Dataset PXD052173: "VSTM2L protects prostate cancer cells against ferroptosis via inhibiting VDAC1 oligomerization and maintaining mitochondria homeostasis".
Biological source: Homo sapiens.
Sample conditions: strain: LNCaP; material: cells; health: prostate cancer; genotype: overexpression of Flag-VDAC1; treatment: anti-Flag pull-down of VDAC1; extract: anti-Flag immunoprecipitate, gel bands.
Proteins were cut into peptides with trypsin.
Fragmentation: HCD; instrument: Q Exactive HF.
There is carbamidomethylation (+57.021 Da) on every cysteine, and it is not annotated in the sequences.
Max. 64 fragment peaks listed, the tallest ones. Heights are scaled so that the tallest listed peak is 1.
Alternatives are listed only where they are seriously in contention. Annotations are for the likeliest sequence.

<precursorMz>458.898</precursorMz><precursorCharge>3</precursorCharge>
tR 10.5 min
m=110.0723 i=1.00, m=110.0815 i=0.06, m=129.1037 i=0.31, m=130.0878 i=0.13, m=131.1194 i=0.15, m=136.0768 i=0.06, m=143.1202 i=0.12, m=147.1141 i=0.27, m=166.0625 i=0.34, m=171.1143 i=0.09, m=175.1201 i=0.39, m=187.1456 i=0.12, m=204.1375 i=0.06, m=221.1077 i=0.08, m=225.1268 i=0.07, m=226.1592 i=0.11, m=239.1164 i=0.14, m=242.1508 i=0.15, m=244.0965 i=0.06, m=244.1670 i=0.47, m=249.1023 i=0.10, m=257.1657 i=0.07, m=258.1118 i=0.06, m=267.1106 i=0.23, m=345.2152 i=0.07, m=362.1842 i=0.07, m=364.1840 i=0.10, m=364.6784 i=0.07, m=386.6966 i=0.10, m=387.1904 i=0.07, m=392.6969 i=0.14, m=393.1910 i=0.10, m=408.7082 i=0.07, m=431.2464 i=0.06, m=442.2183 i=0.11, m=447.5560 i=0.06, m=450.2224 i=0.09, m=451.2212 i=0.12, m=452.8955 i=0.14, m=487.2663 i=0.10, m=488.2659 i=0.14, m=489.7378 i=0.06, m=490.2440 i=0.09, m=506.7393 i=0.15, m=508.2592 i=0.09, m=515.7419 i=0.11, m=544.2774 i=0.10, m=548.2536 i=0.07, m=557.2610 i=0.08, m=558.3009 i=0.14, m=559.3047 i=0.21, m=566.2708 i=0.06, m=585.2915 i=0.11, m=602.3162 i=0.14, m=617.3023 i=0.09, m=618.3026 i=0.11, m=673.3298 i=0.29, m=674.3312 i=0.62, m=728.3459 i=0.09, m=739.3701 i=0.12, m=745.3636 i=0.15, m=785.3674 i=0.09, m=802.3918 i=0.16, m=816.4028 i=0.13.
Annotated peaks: imm(H) 110.0723, y1-H2O+ 129.1037, y1-NH3+ 130.0878, y1+ 147.1141, b1+ 166.0625, a2+ 239.1164, LQ internal 242.1508, y2+ 244.1670, b2-H2O+ 249.1023, QE internal 258.1118, b2+ 267.1106, y3+ 345.2152, b3-H2O+ 362.1842, b6++ 387.1904, b7-H2O++ 442.2183, b7++ 451.2212, p-H2O+++ 452.8955, y8-NH3++ 489.7378, b4-H2O+ 490.2440, b8-H2O++ 506.7393, b4+ 508.2592, b8++ 515.7419, b9-H2O++ 557.2610, b9++ 566.2708, y5-NH3+ 585.2915, y5+ 602.3162, b5-H2O+ 618.3026, y6+ 739.3701
Top candidate: (+27.99)-HTLQQHQETPK
Conf.: fairly confident
Mods: formylation on the N-terminus | Matched intensity: 52% | Protein: FMR1-interacting protein NUFIP2 (NUFIP2, Q7Z417) | Taxon: Homo sapiens | Observed mass: 1373.672 Da | Order taken from the database: L3-Q4